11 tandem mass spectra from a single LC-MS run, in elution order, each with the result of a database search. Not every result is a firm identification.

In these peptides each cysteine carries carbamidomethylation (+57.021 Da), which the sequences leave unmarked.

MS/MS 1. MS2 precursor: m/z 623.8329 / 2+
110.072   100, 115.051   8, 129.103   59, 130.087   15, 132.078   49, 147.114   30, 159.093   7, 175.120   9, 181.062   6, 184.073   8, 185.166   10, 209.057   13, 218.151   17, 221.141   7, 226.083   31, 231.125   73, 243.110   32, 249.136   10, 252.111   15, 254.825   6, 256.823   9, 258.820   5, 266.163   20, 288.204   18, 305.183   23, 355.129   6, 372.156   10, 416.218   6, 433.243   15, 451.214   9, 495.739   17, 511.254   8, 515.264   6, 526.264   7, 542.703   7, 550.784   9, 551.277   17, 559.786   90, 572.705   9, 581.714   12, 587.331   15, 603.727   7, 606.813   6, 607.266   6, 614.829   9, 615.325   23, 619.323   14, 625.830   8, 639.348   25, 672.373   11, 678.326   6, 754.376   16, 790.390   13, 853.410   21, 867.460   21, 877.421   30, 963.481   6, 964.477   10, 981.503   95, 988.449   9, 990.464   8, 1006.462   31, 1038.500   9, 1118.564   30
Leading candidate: unknown
Neutral mass: 1245.651 Da

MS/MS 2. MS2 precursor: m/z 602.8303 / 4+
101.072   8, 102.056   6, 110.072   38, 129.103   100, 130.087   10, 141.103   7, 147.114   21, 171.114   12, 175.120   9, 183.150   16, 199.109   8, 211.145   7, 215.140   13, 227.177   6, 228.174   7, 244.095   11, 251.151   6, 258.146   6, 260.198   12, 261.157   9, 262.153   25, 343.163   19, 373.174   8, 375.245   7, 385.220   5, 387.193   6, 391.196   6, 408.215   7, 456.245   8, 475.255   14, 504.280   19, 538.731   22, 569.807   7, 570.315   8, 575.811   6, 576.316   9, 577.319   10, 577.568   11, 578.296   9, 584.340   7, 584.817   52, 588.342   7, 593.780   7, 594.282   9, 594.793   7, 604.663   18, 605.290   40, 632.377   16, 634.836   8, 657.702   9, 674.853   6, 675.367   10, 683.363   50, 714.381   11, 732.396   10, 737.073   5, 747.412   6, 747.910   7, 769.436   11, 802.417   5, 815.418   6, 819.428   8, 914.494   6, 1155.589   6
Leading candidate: TPTHHLQVKPIEEQHKLESR isolated at M+1 [high, 99%]
Chemical formula: C105H171N33O32
Matched intensity: 37%
Neutral mass: 2407.292 Da (M+1 peak)
Order not shown by the fragments: T3-H4, H5-Q7, E12-Q14
Ions assigned:
* 101.072 = immonium Q
* 102.056 = immonium E
* 110.072 = immonium H
* 171.114 = a2
* 175.120 = y1
* 199.109 = b2
* 262.153 = y2
* 385.220 = y6^2
* 391.196 = y3
* 408.215 = b7^2
* 504.280 = y4
* 577.319 = y19^4
* 577.568 = y19^4 13C
* 578.296 = y9^2
* 632.377 = y5
* 634.836 = y10^2
* 657.702 = y16^3
* 674.853 = y11-NH3^2
* 683.363 = y11^2
* 737.073 = y18^3
* 747.412 = y12^2
* 747.910 = y12^2 13C
* 769.436 = y6
* 815.418 = b7
* 914.494 = b8
* 1155.589 = y9

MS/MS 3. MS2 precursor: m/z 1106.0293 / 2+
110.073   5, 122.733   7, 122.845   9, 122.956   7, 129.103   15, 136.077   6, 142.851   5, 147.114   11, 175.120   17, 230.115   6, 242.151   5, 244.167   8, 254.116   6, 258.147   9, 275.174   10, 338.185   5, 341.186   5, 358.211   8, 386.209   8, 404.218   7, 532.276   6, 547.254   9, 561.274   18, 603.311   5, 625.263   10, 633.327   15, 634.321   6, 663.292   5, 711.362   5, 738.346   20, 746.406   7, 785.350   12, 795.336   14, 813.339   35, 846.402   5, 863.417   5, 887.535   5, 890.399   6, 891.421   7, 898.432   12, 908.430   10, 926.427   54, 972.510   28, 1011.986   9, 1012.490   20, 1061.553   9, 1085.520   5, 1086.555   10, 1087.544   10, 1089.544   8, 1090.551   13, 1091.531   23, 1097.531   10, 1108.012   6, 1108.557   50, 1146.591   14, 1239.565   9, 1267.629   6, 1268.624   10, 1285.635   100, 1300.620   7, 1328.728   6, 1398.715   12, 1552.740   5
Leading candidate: STPSSESHIPSEPELTQEQK [high, 99%]
Chemical formula: C92H147N25O38
Matched intensity: 58%
Neutral mass: 2210.044 Da
Termini: one end was not made by the enzyme
Order not shown by the fragments: S1-T2, P3-H8, P10-E12, P13-E14
Ions assigned:
* 110.073 = immonium H
* 129.103 = y1-H2O
* 147.114 = y1
* 230.115 = internal TQ
* 258.147 = a3
* 275.174 = y2
* 338.185 = internal SHI
* 386.209 = y3-H2O
* 404.218 = y3
* 532.276 = y4
* 625.263 = internal PSSESH
* 633.327 = y5
* 634.321 = y11-H2O^2
* 746.406 = y6
* 785.350 = a8
* 795.336 = b8-H2O
* 813.339 = b8
* 898.432 = a9
* 908.430 = b9-H2O
* 926.427 = b9
* 972.510 = y8
* 1011.986 = y18^2
* 1012.490 = y18^2 13C
* 1097.531 = precursor-NH3^2
* 1239.565 = b12
* 1267.629 = y11-H2O
* 1268.624 = y11-NH3
* 1285.635 = y11
* 1398.715 = y12

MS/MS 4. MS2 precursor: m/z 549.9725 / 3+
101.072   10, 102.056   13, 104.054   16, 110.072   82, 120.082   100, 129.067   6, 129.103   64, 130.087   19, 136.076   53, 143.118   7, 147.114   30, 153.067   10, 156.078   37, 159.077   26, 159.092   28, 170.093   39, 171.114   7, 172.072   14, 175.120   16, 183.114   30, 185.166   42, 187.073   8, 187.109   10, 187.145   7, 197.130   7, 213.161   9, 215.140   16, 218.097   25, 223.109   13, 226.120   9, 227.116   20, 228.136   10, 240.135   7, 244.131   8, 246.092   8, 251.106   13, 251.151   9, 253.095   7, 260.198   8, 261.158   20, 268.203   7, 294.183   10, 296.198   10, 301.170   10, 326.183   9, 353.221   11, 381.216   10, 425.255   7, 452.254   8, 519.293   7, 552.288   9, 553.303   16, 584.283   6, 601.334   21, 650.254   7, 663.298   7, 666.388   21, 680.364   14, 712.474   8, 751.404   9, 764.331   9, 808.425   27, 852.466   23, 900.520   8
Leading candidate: IVSYFHDIALNLNK isolated at M+1 [medium, 75%]
Neutral mass: 1646.896 Da (M+1 peak)
Ions assigned:
* 110.072 = immonium H
* 120.082 = immonium F
* 129.103 = y1-H2O
* 130.087 = y1-NH3
* 136.076 = immonium Y
* 147.114 = y1
* 185.166 = a2
* 213.161 = b2
* 244.131 = y2-NH3
* 261.158 = y2
* 519.293 = y9^2
* 900.520 = y8

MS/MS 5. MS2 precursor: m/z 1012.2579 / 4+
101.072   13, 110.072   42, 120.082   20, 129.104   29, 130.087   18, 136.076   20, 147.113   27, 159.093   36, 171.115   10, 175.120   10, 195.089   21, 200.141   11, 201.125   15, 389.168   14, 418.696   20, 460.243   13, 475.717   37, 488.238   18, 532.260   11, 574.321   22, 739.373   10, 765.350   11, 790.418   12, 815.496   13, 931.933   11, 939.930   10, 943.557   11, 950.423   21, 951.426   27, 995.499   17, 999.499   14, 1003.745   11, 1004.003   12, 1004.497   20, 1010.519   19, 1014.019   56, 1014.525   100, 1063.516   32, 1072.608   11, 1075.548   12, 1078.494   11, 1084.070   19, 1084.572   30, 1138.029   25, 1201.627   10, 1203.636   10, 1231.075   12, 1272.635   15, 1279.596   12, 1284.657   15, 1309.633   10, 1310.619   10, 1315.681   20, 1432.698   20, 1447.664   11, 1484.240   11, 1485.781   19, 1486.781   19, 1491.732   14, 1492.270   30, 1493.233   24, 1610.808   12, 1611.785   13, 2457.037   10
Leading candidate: GHGHVNYANIPSVMYTHPEVAWVGLNEEQLKEQGIK isolated at M+1 [fairly high, 95%]
Chemical formula: C181H274N50O54S
Matched intensity: 55%
Neutral mass: 4045.002 Da (M+1 peak)
Order not shown by the fragments: G1-H2, G3-H4, N6-Y7, P11-M14, Y15-H17, P18-A21, G24-L25, L30-K31, E32-I35
Ions assigned:
* 101.072 = immonium Q
* 110.072 = immonium H
* 129.104 = y1-H2O
* 130.087 = y1-NH3
* 136.076 = immonium Y
* 147.113 = y1
* 159.093 = immonium W
* 195.089 = b2
* 389.168 = b4
* 418.696 = b8^2
* 460.243 = a5
* 475.717 = b9^2
* 488.238 = b5
* 532.260 = b10^2
* 574.321 = y5
* 765.350 = b7
* 815.496 = y7
* 939.930 = b17^2
* 943.557 = y8
* 950.423 = b9
* 951.426 = b9 13C
* 1063.516 = b10
* 1072.608 = y9
* 1075.548 = y19-NH3^2
* 1084.070 = y19^2
* 1084.572 = y19^2 13C
* 1138.029 = b21^2
* 1201.627 = y10
* 1231.075 = b22^2
* 1284.657 = y22^2
* 1315.681 = y11
* 1485.781 = y13
* 1486.781 = y13 13C
* 1491.732 = y26^2

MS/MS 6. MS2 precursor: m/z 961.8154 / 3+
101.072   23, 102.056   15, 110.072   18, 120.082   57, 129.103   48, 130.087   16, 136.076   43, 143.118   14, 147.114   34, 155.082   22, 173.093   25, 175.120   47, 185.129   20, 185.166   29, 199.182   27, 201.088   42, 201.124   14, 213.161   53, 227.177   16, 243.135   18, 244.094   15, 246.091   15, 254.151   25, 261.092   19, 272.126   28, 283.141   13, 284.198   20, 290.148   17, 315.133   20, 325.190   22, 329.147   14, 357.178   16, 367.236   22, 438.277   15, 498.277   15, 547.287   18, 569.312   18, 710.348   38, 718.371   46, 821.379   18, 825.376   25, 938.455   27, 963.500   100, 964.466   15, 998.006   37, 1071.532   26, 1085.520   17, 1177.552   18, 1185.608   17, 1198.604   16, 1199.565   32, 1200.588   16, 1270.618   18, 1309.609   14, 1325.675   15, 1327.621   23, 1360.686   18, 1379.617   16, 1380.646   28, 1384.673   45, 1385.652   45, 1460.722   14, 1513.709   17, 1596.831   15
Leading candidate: AEAAGIDLFPSVDHVNVNSSGVSIVNDR isolated at M+1 [medium, 80%]
Neutral mass: 2882.424 Da (M+1 peak)
Ions assigned:
* 102.056 = immonium E
* 110.072 = immonium H
* 120.082 = immonium F
* 173.093 = a2
* 175.120 = y1
* 201.088 = b2
* 272.126 = b3
* 290.148 = y2
* 329.147 = internal VND
* 357.178 = internal AGID
* 998.006 = y19^2
* 1071.532 = y20^2
* 1185.608 = y22^2
* 1360.686 = y13
* 1596.831 = y15

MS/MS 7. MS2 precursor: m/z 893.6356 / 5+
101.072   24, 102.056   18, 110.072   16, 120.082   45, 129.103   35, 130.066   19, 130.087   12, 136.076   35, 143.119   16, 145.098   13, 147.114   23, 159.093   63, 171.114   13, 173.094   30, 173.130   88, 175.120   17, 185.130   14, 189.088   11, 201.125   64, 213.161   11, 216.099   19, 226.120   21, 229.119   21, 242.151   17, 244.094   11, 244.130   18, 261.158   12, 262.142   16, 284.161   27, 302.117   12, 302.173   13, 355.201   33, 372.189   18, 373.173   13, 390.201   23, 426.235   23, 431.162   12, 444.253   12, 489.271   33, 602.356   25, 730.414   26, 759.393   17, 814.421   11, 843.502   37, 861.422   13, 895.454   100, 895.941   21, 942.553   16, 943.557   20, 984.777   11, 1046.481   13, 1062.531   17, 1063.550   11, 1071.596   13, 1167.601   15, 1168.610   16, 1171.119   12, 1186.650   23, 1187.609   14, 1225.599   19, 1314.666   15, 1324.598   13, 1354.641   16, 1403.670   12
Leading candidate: SLTAAPEGSIVLLHACCHNPTGMDLTSEQWDEVLQIVQDK isolated at M+1 [medium, 65%] or SLTAAPEGSIVLLHACCHN[Deamidated]PTGMDLTSEQWDEVLQIVQDK [very low, 20%] or SLTAAPEGSIVLLHACCHNPTGMDLTSEQ[Deamidated]WDEVLQIVQDK [very low, 5%]
Either deamidation, or the instrument picked a heavier isotope.
Neutral mass: 4463.142 Da (M+1 peak)
Ions assigned (first sequence):
* 101.072 = immonium Q
* 102.056 = immonium E
* 110.072 = immonium H
* 129.103 = y1-H2O
* 130.087 = y1-NH3
* 145.098 = internal TA-CO
* 147.114 = y1
* 159.093 = immonium W
* 173.094 = internal TA
* 173.130 = a2
* 189.088 = internal TS
* 201.125 = b2
* 213.161 = internal IV
* 216.099 = internal QD-CO
* 229.119 = internal DL
* 242.151 = internal LQ
* 244.094 = internal QD
* 244.130 = y2-H2O
* 262.142 = y2
* 284.161 = b3-H2O
* 302.117 = internal WD
* 302.173 = b3
* 355.201 = b4-H2O
* 372.189 = y3-H2O
* 373.173 = y3-NH3
* 390.201 = y3
* 426.235 = b5-H2O
* 431.162 = internal WDE
* 444.253 = b5
* 489.271 = y4
* 602.356 = y5
* 730.414 = y6
* 843.502 = y7
* 1186.650 = y10

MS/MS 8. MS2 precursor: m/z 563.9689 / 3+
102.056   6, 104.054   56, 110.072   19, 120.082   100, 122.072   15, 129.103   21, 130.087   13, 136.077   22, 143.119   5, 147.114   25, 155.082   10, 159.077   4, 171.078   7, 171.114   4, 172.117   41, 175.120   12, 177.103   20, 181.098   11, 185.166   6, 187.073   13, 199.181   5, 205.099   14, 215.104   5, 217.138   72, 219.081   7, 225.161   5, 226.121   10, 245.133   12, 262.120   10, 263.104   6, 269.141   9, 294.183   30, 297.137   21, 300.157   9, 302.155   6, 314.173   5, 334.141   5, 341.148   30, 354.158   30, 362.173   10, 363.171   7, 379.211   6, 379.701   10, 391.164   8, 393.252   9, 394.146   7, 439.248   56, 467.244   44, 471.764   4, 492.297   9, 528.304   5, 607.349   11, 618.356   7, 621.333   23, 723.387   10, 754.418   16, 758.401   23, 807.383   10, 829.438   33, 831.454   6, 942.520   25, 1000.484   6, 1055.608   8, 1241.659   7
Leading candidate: MLGFGEILAHEIGFR [high, 99%]
Chemical formula: C78H120N20O20S
Matched intensity: 51%
Neutral mass: 1688.885 Da
Termini: one end was not made by the enzyme
Order not shown by the fragments: M1-L2, G5-E6, G13-F14
Ions assigned:
* 102.056 = immonium E
* 104.054 = immonium M
* 110.072 = immonium H
* 120.082 = immonium F
* 143.119 = internal LG-CO
* 159.077 = internal GE-CO
* 171.114 = internal LG
* 175.120 = y1
* 177.103 = internal GF-CO
* 187.073 = internal GE
* 205.099 = internal GF
* 217.138 = a2
* 245.133 = b2
* 262.120 = internal GFG
* 300.157 = internal GEI
* 302.155 = b3
* 334.141 = internal FGE
* 379.211 = y3
* 379.701 = y6^2
* 391.164 = internal GFGE
* 471.764 = y8^2
* 492.297 = y4
* 528.304 = y9^2
* 621.333 = y5
* 723.387 = y13^2
* 758.401 = y6
* 829.438 = y7
* 942.520 = y8
* 1055.608 = y9
* 1241.659 = y11

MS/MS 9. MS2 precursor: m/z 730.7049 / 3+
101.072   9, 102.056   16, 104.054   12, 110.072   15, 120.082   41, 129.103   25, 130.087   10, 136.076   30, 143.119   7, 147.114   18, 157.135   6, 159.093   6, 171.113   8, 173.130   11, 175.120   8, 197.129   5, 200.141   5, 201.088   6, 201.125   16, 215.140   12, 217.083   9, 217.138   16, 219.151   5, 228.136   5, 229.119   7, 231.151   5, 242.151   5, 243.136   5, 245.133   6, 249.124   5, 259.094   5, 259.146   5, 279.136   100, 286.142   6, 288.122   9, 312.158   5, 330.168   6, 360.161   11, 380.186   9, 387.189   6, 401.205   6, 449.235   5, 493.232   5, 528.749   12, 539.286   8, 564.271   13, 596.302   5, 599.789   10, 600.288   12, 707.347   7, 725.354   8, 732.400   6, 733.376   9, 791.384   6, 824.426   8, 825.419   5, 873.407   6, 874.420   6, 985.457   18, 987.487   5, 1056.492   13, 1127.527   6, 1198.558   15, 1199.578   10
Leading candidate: IPDNVTSEEAAAITDAVLTPY [fairly high, 90%]
Chemical formula: C96H152N22O36
Matched intensity: 36%
Neutral mass: 2189.093 Da
Termini: one end was not made by the enzyme
Order not shown by the fragments: I1-V5, T6-E9, I13-L18, P20-Y21
Ions assigned:
* 102.056 = immonium E
* 136.076 = immonium Y
* 279.136 = y2
* 286.142 = internal DAV
* 288.122 = internal TDA
* 312.158 = internal ITD-H2O
* 330.168 = internal ITD
* 380.186 = y3
* 387.189 = internal TDAV
* 401.205 = internal AITD
* 539.286 = b5
* 985.457 = b9
* 1056.492 = b10
* 1127.527 = b11
* 1198.558 = b12

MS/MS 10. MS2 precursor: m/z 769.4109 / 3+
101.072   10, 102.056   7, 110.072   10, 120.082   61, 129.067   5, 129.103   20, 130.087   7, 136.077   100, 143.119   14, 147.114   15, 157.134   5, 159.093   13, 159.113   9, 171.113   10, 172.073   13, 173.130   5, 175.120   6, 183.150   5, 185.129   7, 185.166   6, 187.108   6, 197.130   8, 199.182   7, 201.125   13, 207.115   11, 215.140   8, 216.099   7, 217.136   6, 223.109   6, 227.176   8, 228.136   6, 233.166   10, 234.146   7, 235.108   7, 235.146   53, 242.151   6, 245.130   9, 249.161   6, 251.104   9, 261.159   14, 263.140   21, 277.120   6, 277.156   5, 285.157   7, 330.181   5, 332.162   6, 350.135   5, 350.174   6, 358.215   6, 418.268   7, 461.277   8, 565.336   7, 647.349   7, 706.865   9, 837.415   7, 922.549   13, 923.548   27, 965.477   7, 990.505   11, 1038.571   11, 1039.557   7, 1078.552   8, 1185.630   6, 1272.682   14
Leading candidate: GNLTGVFEGLNVLGNTAWTVNK isolated at M+2 [fairly high, 90%]
Chemical formula: C103H162N28O32
Matched intensity: 25%
Neutral mass: 2305.211 Da (M+2 peak)
Order not shown by the fragments: G1-N2, T4-L13, G14-A17, T19-V20
Ions assigned:
* 102.056 = immonium E
* 120.082 = immonium F
* 129.103 = y1-H2O
* 130.087 = y1-NH3
* 147.114 = y1
* 159.093 = immonium W
* 172.073 = b2
* 261.159 = y2
* 285.157 = b3
* 461.277 = y4
* 647.349 = y5
* 990.505 = y9
* 1185.630 = y11-NH3

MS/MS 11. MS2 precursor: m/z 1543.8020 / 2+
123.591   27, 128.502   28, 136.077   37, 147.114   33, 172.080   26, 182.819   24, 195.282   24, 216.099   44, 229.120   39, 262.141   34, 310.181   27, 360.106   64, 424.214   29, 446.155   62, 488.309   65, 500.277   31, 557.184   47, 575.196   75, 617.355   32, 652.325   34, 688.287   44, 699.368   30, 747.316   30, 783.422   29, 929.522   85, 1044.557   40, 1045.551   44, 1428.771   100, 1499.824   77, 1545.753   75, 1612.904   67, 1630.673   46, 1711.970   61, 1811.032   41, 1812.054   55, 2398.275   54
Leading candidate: SQDDEIGDGTTGVVVLASALLDQALELIDK isolated at M+1 [high, 99%]
Chemical formula: C132H221N33O51
Matched intensity: 67%
Neutral mass: 3085.589 Da (M+1 peak)
Order not shown by the fragments: S1-Q2, G7-V13, S18-L21, Q23-L25
Ions assigned:
* 147.114 = y1
* 216.099 = b2
* 229.120 = internal LD
* 262.141 = y2
* 360.106 = internal DDE
* 446.155 = b4
* 488.309 = y4
* 557.184 = b5-H2O
* 575.196 = b5
* 617.355 = y5
* 688.287 = b6
* 929.522 = y8
* 1044.557 = y9
* 1045.551 = y9 13C
* 1428.771 = y13
* 1499.824 = y14
* 1612.904 = y15
* 1711.970 = y16
* 1811.032 = y17
* 2398.275 = y24

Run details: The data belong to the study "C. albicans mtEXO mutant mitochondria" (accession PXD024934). Sample organism: Candida albicans. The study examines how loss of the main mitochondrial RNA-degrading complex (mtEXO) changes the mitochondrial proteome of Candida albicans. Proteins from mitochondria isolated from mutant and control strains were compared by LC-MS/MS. Sample details: material: isolated mitochondria; extract: FASP trypsin digest. The enzyme used for digestion was trypsin. The measurements used LTQ Orbitrap Elite as the mass spectrometer and HCD for fragmentation.